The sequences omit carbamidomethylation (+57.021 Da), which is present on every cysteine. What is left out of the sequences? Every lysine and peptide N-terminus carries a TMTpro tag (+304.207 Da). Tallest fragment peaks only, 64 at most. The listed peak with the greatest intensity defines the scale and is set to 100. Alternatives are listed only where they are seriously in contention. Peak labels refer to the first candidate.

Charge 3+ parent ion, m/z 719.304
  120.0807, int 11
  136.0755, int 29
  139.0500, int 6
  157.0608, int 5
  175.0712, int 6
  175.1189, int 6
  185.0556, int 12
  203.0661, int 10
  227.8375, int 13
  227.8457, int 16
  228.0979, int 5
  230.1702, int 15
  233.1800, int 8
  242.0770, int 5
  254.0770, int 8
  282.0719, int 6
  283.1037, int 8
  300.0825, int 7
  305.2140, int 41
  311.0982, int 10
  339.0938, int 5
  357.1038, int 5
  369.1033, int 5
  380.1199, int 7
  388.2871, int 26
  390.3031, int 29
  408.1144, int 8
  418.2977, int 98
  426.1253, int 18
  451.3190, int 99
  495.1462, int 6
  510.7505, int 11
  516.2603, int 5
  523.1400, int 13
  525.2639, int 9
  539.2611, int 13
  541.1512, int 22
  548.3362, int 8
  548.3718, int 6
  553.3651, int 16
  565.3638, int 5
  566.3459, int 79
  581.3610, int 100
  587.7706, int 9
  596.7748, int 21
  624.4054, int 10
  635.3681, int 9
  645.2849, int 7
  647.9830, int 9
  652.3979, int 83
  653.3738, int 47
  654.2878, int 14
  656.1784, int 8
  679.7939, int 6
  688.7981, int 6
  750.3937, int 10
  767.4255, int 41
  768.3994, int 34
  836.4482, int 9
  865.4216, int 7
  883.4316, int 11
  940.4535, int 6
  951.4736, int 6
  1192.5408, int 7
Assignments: 451.32 is y1, 566.35 is y2, 653.37 is y3, 768.40 is y4, 883.43 is y5, 940.45 is y6, 418.30 is b1, 581.36 is b2, 652.40 is b3, 767.43 is b4, 548.34 is y2-18, 635.37 is y3-18, 750.39 is y4-18, 865.42 is y5-18, 836.45 is b5-98, 951.47 is b6-98, 390.30 is a1, 553.37 is a2, 624.41 is a3, 175.07 is internal DS-28, 185.06 is internal DS-18, 203.07 is internal DS, 136.08 is immonium Y, 305.21 is tag ion
Shortlist:
  LYADS[Phospho]DS[Phospho]GDDSDK (near certain)
PTMs: phosphorylation on S5 and phosphorylation on S7 | Elemental formula: C71[13C]14H134N16[15N]4O40P2 | Theoretical neutral mass: 2154.8893 Da | Matched intensity: 68% | Bond coverage: 10 of 12 | Protein match: Kinesin-like protein KIF1C (KIF1C, O43896) | Taxon: Homo sapiens | Order not shown by the fragments: S5-S7

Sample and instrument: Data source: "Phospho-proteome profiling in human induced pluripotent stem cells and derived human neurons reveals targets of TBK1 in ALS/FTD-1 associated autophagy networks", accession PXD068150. Sample species: Homo sapiens. Proteolytic enzyme: trypsin. Fragmentation by HCD.